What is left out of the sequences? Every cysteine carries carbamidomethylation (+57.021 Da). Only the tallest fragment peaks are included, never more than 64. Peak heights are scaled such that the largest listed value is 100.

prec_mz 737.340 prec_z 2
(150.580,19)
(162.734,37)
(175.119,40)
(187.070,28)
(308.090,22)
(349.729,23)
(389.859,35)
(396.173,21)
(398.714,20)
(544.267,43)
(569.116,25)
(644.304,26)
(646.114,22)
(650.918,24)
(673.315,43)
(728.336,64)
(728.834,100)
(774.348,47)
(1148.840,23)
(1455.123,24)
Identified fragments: 175.119 (y1+ +R), 544.267 (y4+ +HMT), 673.315 (y5+ +E), 774.348 (y6+ +T), 644.304 (y11++), 187.070 (b2+ +EG), 728.336 (precursor-H2O++), 728.834 (precursor-NH3++)
Candidate sequences: {"EGAGEQKTEHMTR": 0.90}
PTMs: none
Formula: C58H96N20O23S
Bond coverage: 5 of 12
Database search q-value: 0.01
Taxon: Homo sapiens
Precursor neutral mass: 1472.665 Da

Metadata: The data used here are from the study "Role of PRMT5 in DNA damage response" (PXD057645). The sample was sourced from Homo sapiens. Cleaved with trypsin. MS/MS on Orbitrap Exploris 240, fragmentation by HCD.